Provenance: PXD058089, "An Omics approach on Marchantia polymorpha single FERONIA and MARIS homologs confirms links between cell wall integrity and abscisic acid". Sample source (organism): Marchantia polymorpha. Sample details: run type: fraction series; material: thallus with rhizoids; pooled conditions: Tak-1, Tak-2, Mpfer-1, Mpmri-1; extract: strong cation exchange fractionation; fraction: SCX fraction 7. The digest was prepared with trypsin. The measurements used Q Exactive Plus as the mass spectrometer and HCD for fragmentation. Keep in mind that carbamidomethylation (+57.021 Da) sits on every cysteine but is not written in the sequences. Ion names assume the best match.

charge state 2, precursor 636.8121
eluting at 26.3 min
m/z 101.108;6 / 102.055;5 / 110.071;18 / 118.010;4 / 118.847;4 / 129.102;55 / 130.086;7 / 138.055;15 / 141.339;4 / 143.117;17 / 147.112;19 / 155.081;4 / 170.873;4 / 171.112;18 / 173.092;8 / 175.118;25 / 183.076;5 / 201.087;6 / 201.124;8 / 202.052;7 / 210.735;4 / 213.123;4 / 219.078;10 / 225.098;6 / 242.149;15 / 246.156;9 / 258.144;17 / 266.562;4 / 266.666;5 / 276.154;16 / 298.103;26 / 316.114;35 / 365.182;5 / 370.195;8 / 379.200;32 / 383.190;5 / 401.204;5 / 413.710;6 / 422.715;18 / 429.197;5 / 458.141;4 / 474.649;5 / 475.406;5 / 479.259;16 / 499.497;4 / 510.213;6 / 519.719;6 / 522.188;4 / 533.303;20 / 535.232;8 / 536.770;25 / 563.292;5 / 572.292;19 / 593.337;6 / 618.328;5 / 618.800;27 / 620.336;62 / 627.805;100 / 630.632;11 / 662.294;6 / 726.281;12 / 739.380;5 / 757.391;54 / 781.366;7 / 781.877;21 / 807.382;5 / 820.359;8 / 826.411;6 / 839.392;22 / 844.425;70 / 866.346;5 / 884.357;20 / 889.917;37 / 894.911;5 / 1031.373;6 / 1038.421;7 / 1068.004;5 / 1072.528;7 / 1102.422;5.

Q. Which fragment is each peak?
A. 175.118 = y(1)+, 246.156 = y(2)+, 533.303 = y(5)+, 620.336 = y(6)+, 757.391 = y(7)+, 379.200 = y(7)++, 844.425 = y(8)+, 422.715 = y(8)++, 479.259 = y(9)++, 1072.528 = y(10)+, 536.770 = y(10)++, 572.292 = y(11)++, 201.087 = b(2)+, 316.114 = b(3)+, 429.197 = b(4)+, 739.380 = y(7)-H2O+, 370.195 = y(7)-H2O++, 826.411 = y(8)-H2O+, 413.710 = y(8)-H2O++, 563.292 = y(11)-H2O++, 183.076 = b(2)-H2O+, 298.103 = b(3)-H2O+, 102.055 = a(1)+, 173.092 = a(2)+, 401.204 = a(4)+, 627.805 = precursor-H2O++, 201.124 = internal LS, 225.098 = internal SH, 110.071 = imm H

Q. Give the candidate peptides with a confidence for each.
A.
1. EADLSHSSSIAR: very strong

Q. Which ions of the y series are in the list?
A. y1, y2, y5, y6, y7, y8, y9, y10 and y11.